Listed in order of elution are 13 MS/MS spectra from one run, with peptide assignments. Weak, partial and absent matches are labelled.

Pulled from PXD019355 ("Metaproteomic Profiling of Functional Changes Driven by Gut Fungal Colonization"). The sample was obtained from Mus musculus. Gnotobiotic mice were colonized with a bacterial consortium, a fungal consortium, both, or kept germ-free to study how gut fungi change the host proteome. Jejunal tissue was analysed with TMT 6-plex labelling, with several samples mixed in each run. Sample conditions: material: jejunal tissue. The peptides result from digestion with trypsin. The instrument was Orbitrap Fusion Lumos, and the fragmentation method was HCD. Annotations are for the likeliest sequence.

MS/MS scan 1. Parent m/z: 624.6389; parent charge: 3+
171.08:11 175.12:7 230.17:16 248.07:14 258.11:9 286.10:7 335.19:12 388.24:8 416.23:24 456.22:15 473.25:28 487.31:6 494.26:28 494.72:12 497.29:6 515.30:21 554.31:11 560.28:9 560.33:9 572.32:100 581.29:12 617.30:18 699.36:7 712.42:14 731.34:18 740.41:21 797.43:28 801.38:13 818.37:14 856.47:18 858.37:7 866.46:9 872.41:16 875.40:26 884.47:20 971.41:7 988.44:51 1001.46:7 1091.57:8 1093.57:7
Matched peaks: {"y1 +R": 175.12, "y4 +P(+15.99)GQ": 473.25, "y5 +S": 560.28, "y6 +G": 617.30, "y7 +N": 731.34, "y8 +S": 818.37, "y9 +G": 875.40, "y10 +P(+15.99)": 988.44, "y10^2+": 494.72, "b2 +(+229.16)-GE": 416.23, "b3 +V": 515.30, "b4 +G": 572.32, "b6 +PA": 740.41, "b7 +G": 797.43, "b8 +S": 884.47, "y4-NH3": 456.22, "y9-NH3": 858.37, "y10-NH3": 971.41, "b3-H2O": 497.29, "b4-H2O": 554.31, "b8-H2O": 866.46, "a2": 388.24, "a3": 487.31, "a6": 712.42, "a8": 856.47, "int. P(+15.99)G": 171.08, "int. GSP(+15.99)": 258.11, "cleaved tag": 230.17}
Best candidate: (+229.16)-GEVGPAGSP(+15.99)GSNGSP(+15.99)GQR
ID confidence: moderate

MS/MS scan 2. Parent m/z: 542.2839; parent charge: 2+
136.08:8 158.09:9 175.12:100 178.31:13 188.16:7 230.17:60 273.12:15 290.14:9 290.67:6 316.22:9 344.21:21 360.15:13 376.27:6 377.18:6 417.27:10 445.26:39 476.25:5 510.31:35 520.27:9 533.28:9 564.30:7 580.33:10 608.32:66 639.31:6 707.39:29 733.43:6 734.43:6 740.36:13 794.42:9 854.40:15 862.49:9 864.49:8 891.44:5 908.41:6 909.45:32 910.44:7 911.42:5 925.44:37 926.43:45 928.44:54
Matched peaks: {"y1 +R": 175.12, "y2 +D": 290.14, "y3 +S": 377.18, "y4 +V": 476.25, "y5 +Y": 639.31, "y6 +T": 740.36, "b1 +(+229.16)-N": 344.21, "b2 +T": 445.26, "b3 +Y": 608.32, "b4 +V": 707.39, "b5 +S": 794.42, "b6 +D": 909.45, "y1-NH3": 158.09, "y2-NH3": 273.12, "y3-NH3": 360.15, "b6-H2O": 891.44, "a1": 316.22, "a2": 417.27, "a3": 580.33, "precursor-H2O^2+": 533.28, "imm. Y": 136.08, "cleaved tag": 230.17}
Best candidate: (+229.16)-NTYVSDR
ID confidence: very high
Cleavages seen: 6 of 6
Organism: Mus musculus

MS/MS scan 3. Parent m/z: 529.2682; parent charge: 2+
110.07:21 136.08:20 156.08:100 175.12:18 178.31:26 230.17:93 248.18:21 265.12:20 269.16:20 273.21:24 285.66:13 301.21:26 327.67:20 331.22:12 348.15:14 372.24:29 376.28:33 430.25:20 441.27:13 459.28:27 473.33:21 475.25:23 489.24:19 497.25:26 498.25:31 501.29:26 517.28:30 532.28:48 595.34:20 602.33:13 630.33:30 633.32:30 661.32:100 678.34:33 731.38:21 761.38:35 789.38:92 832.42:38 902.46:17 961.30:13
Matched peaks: {"y1 +H": 156.08, "y2 +L": 269.16, "b1 +(+229.16)-A": 301.21, "b2 +A": 372.24, "b3 +C(+57.02)": 532.28, "b4 +E": 661.32, "b5 +Q": 789.38, "b6 +L": 902.46, "a1": 273.21, "a4": 633.32, "a5": 761.38, "imm. H": 110.07, "cleaved tag": 230.17}
Best candidate: (+229.16)-AAC(+57.02)EQLH
ID confidence: very high
Cleavages seen: 6 of 6
Organism: Mus musculus

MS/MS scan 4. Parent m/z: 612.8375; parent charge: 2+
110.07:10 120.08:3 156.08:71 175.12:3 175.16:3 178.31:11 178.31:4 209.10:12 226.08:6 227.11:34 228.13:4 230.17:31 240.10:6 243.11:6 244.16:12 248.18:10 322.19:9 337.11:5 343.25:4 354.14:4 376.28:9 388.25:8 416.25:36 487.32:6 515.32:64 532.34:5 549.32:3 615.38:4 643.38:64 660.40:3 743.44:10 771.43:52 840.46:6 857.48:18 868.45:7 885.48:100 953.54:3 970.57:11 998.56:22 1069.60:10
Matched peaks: {"y1 +H": 156.08, "y2 +A": 227.11, "b1 +(+229.16)-W": 416.25, "b2 +V": 515.32, "b3 +Q": 643.38, "b4 +Q": 771.43, "b5 +N": 885.48, "b6 +I": 998.56, "b7 +A": 1069.60, "y2-H2O": 209.10, "b5-NH3": 868.45, "a1": 388.25, "a2": 487.32, "a3": 615.38, "a4": 743.44, "a5": 857.48, "a6": 970.57, "int. VQ": 228.13, "int. QN": 243.11, "imm. H": 110.07, "cleaved tag": 230.17}
Best candidate: (+229.16)-WVQQNIAH
ID confidence: very high
Cleavages seen: 7 of 7

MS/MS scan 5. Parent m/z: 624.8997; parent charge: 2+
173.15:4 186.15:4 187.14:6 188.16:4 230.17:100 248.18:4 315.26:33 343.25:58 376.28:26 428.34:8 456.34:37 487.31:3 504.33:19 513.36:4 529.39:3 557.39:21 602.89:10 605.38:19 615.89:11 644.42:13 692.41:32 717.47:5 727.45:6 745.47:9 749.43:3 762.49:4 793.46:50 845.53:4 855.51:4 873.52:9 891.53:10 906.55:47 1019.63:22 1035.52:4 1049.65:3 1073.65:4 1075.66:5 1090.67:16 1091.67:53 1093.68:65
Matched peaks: {"y1 +K(+229.16)": 376.28, "y2 +Q": 504.33, "y3 +T": 605.38, "y4 +S": 692.41, "y5 +T": 793.46, "y6 +L": 906.55, "b1 +(+229.16)-L": 343.25, "b2 +L": 456.34, "b3 +T": 557.39, "b4 +S": 644.42, "b5 +T": 745.47, "b6 +Q": 873.52, "y2-NH3": 487.31, "b5-H2O": 727.45, "b6-H2O": 855.51, "a1": 315.26, "a2": 428.34, "a3": 529.39, "a5": 717.47, "a6": 845.53, "precursor-H2O^2+": 615.89, "cleaved tag": 230.17}
Best candidate: (+229.16)-LLTSTQK(+229.16)
ID confidence: very high
Cleavages seen: 6 of 6
Organism: Mus musculus

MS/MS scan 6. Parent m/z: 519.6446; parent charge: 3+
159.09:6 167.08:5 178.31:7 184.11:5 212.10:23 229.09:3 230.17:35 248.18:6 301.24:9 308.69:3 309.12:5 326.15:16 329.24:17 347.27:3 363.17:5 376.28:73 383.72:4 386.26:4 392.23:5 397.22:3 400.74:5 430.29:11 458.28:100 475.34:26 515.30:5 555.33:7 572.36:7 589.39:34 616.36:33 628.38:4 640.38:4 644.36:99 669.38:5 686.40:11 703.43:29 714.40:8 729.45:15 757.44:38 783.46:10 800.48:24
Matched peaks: {"y1 +K(+229.16)": 376.28, "y2 +V": 475.34, "y3 +N": 589.39, "y4 +N": 703.43, "y5 +P": 800.48, "y5^2+": 400.74, "b1 +(+229.16)-V": 329.24, "b2 +E": 458.28, "b3 +W": 644.36, "b4 +I": 757.44, "y3-NH3": 572.36, "y4-NH3": 686.40, "y5-NH3": 783.46, "y5-NH3^2+": 392.23, "a1": 301.24, "a2": 430.29, "a3": 616.36, "a4": 729.45, "int. PN-CO": 184.11, "int. PN": 212.10, "int. NN": 229.09, "int. PNN": 326.15, "imm. W": 159.09, "cleaved tag": 230.17}
Best candidate: (+229.16)-VEWIPNNVK(+229.16)
ID confidence: very high
Cleavages seen: 8 of 8

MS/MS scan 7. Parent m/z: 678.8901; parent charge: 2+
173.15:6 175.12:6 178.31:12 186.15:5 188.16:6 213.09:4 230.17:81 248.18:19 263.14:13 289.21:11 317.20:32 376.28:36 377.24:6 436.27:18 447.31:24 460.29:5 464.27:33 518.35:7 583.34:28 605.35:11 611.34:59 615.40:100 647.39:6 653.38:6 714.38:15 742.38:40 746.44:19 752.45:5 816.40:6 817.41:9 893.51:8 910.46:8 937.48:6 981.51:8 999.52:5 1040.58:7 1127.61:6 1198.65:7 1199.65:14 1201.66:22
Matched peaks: {"y1 +K(+229.16)": 376.28, "y2 +A": 447.31, "y3 +A": 518.35, "y4 +P": 615.40, "y5 +M": 746.44, "y6 +F": 893.51, "y7 +F": 1040.58, "b1 +(+229.16)-S": 317.20, "b2 +F": 464.27, "b3 +F": 611.34, "b4 +M": 742.38, "b6 +PA": 910.46, "b7 +A": 981.51, "a1": 289.21, "a2": 436.27, "a3": 583.34, "a4": 714.38, "cleaved tag": 230.17}
Best candidate: (+229.16)-SFFMPAAK(+229.16)
ID confidence: very high
Cleavages seen: 7 of 7
Organism: Mus musculus

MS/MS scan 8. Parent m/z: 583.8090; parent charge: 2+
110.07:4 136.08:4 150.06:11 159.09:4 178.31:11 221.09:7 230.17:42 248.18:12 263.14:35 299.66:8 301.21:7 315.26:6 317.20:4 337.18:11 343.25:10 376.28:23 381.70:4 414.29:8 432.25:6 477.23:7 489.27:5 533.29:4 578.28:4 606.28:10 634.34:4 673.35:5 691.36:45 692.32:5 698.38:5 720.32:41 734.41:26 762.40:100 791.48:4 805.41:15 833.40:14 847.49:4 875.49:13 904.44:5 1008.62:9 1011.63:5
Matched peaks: {"y1 +M": 150.06, "y2 +A": 221.09, "b1 +(+229.16)-A": 301.21, "b2 +M": 432.25, "b3 +T": 533.29, "b4 +T": 634.34, "b5 +G": 691.36, "b6 +A": 762.40, "b7 +I": 875.49, "b5-H2O": 673.35, "a6": 734.41, "a7": 847.49, "cleaved tag": 230.17}
Best candidate: (+229.16)-AMTTGAIAAM
ID confidence: very high
Cleavages seen: 9 of 9
Organism: Mus musculus

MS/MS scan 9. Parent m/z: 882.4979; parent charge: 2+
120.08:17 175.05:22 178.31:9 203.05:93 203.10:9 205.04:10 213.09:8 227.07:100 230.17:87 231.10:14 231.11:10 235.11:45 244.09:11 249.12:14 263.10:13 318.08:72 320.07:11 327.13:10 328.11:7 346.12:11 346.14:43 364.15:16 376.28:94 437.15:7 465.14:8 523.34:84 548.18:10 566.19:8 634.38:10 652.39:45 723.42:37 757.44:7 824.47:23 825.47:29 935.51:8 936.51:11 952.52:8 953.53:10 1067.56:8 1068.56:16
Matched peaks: {"y1 +K(+229.16)": 376.28, "y6": 936.51, "b7": 757.44, "b6-H2O": 652.39, "cleaved tag": 230.17}
Best candidate: (+229.16)-GLGGVGSAIVMGC(+57.02)K(+229.16)
ID confidence: low

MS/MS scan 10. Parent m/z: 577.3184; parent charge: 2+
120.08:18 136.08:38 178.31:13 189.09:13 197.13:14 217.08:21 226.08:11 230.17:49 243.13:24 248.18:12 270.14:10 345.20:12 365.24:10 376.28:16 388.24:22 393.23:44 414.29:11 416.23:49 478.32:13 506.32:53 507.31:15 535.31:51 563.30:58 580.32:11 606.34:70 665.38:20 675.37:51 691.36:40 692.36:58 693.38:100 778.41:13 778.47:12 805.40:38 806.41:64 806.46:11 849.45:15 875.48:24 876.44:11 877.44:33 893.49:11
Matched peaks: {"b2 +(+229.16)-GT": 388.24, "b3 +F": 535.31, "b4 +A": 606.34, "b5 +S": 693.38, "b6 +L": 806.46, "b7 +S": 893.49, "y2-H2O": 243.13, "b5-H2O": 675.37, "b7-H2O": 875.48, "a3": 507.31, "a5": 665.38, "a6": 778.47, "imm. F": 120.08, "cleaved tag": 230.17}
Best candidate: (+229.16)-GTFASLSEL
ID confidence: very high
Cleavages seen: 6 of 8

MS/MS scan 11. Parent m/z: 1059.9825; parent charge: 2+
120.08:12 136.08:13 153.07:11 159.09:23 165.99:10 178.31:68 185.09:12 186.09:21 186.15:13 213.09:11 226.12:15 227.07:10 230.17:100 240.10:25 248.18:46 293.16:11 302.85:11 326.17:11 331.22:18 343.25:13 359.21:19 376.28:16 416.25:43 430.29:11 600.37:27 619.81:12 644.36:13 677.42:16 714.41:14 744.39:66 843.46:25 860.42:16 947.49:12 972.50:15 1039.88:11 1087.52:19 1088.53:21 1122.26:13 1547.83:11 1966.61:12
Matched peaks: {"b1 +(+229.16)-W": 416.25, "b4 +VND": 744.39, "b5 +V": 843.46, "b6 +E": 972.50, "b7 +D": 1087.52, "imm. Y": 136.08, "imm. W": 159.09, "cleaved tag": 230.17, "b7 isotope": 1088.53}
Best candidate: (+229.16)-WVNDVEDSYGQQWTY
ID confidence: moderate

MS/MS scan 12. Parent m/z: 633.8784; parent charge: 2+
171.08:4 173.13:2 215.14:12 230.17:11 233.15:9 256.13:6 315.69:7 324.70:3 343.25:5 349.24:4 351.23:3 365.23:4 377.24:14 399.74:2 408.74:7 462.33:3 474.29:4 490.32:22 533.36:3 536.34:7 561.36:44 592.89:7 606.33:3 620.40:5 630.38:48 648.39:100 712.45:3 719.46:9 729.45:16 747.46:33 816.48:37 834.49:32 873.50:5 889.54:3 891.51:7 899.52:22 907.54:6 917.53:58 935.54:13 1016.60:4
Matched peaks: {"y2 +LT": 233.15, "b1 +(+229.16)-F": 377.24, "b2 +L": 490.32, "b3 +A": 561.36, "b4 +S": 648.39, "b5 +V": 747.46, "b6 +S": 834.49, "b7 +T": 935.54, "y2-H2O": 215.14, "b4-H2O": 630.38, "b5-H2O": 729.45, "b6-H2O": 816.48, "b7-H2O": 917.53, "b8-H2O": 1016.60, "a1": 349.24, "a2": 462.33, "a3": 533.36, "a4": 620.40, "a5": 719.46, "a7": 907.54, "cleaved tag": 230.17}
Best candidate: (+229.16)-FLASVSTVLT
ID confidence: low
Not ruled out: (+229.16)-FIASVSTVLT, low
Mass alone cannot separate the I and L versions.

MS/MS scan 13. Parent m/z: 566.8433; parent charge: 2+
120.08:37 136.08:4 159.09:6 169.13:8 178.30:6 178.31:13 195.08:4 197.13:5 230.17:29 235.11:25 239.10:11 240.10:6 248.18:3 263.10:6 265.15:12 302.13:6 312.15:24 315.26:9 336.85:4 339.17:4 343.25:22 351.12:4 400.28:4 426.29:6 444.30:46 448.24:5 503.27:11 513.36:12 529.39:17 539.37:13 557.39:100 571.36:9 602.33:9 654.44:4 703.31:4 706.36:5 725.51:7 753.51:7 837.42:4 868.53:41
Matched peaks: {"y2 +FV": 265.15, "b1 +(+229.16)-I": 343.25, "b2 +T": 444.30, "b3 +L": 557.39, "b4 +P": 654.44, "b5 +V": 753.51, "b6 +D": 868.53, "b2-H2O": 426.29, "b3-H2O": 539.37, "a1": 315.26, "a3": 529.39, "a5": 725.51, "int. PV-CO": 169.13, "int. PV": 197.13, "int. DF-CO": 235.11, "int. DF": 263.10, "int. PVD": 312.15, "imm. F": 120.08, "cleaved tag": 230.17}
Best candidate: (+229.16)-ITLPVDFV
ID confidence: very high
Cleavages seen: 6 of 7
Organism: Mus musculus